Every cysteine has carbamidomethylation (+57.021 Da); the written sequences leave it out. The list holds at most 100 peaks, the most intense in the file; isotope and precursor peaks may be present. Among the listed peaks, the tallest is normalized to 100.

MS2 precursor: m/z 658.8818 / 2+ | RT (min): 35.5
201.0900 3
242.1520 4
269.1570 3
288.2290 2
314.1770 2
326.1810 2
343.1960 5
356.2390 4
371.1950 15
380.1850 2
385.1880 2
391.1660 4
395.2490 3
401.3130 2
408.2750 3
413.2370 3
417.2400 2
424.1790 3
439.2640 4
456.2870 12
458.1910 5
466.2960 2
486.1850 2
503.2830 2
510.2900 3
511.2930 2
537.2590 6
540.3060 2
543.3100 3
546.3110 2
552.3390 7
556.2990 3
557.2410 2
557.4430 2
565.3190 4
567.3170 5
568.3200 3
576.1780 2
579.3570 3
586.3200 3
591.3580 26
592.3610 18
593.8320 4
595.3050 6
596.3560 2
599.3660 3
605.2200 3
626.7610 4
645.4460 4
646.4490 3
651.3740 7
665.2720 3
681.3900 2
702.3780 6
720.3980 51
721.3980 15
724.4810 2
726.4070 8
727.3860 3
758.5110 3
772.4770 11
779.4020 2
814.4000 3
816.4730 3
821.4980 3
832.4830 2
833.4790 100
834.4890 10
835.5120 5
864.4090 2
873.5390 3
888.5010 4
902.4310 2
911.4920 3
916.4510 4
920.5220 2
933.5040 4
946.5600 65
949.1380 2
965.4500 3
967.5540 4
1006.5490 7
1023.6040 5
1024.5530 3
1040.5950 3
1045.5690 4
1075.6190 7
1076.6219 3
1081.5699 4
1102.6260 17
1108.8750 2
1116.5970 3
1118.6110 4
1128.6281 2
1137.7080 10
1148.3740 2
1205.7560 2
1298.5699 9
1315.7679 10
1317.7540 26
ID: GLAELLEPSIFK
Confidence: good
Other contenders: none
Modifications: none
Molecular formula: C62H101N13O18
Precursor error: +7.8 ppm
Matched intensity: 51%
Neutral mass: 1315.749 Da
Order taken from the database: G1-A3, P8-K12
Ion assignments:
- 201.0900: internal-AE
- 242.1520: b3
- 371.1950: b4
- 417.2400: y7++
- 565.3190: y10-NH3++
- 579.3570: b6-H2O
- 591.3580: y5
- 592.3610: y5 iso1
- 702.3780: y6-H2O
- 720.3980: y6
- 721.3980: y6 iso1
- 726.4070: b7
- 833.4790: y7
- 834.4890: y7 iso1
- 946.5600: y8
- 1075.6190: y9
- 1076.6219: y9 iso1
- 1128.6281: y10-H2O

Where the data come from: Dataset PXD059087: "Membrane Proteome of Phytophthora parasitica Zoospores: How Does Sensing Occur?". The sample derives from Phytophthora nicotianae. Recorded for this sample: material: zoospore flagella membrane fraction; time: zoospore stage; medium: V8 liquid medium, then 2% water agar for 7 days, zoospores released in water; extract: membrane-enriched (Mem-PER), SDS-PAGE gel band in-gel tryptic digest. Proteins were digested with trypsin. The peptides were measured on timsTOF Pro.